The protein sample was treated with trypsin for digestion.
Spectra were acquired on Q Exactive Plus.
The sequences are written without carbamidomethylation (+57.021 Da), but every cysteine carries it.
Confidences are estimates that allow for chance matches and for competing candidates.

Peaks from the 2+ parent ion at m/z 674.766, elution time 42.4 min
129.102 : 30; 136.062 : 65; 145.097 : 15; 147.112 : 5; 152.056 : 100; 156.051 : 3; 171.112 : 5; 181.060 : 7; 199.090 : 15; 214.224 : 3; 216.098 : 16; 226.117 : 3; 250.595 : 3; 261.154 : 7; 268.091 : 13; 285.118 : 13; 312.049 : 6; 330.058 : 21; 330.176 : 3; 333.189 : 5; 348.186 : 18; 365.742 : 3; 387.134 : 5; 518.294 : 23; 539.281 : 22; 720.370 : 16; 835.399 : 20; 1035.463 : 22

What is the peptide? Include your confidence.
SQS(+79.97)MDAMGLSNK
Assignment confidence: 99%

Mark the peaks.
ion	m/z
y1-H2O	129.102
y1	147.112
b2	216.098
y2	261.154
b3-H3PO4	285.118
y3-H2O	330.176
y3	348.186
y5	518.294
y7	720.370
y8	835.399
y10-H3PO4	1035.463

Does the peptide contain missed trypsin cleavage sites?
Zero.

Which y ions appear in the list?
y1, y2, y3, y5, y7 and y8.

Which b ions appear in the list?
b2.